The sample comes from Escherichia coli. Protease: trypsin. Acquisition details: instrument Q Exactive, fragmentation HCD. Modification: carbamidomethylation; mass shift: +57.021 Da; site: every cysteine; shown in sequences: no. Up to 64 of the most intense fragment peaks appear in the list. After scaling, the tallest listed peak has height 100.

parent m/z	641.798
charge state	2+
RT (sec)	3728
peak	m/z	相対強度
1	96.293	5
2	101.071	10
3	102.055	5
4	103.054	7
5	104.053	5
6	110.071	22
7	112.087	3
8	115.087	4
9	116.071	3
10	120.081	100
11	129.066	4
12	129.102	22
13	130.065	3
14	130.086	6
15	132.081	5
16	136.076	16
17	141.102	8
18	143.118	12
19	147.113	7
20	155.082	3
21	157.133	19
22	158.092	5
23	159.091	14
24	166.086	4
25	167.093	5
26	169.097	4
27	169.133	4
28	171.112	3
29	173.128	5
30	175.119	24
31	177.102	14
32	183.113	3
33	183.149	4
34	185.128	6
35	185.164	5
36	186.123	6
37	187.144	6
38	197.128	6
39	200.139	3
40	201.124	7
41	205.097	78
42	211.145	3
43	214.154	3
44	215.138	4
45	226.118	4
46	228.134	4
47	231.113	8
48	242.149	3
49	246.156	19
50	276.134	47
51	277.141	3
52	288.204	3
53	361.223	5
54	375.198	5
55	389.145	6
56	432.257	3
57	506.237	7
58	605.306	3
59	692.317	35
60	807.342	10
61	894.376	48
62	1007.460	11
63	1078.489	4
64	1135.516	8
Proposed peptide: FGAISDWMEAR, probability 0.99
Elemental formula: C57H83N15O17S
Calculated mass: 1281.5812 Da
Matched intensity: 70%
Bonds covered: 10 of 10
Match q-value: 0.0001
From protein: Uncharacterized electron transport protein YkgF (ykgF, P77536)
Protein's organism: Escherichia coli
Measured neutral mass: 1281.581 Da
Peak labels: 101.071 = internal GA-CO, 102.055 = imm. E, 104.053 = imm. M, 112.087 = imm. R-NH3, 120.081 = imm. F, 129.066 = internal GA, 157.133 = internal AI-CO, 158.092 = y_1-NH3, 159.091 = imm. W, 173.128 = internal IS-CO, 175.119 = y_1, 177.102 = a_2, 183.113 = internal IS-H2O, 185.128 = internal AI, 201.124 = internal IS, 205.097 = b_2, 242.149 = internal GAI, 246.156 = y_2, 276.134 = b_3, 375.198 = y_3, 389.145 = internal SDW, 506.237 = y_4, 692.317 = y_5, 807.342 = y_6, 894.376 = y_7, 1007.460 = y_8, 1078.489 = y_9, 1135.516 = y_10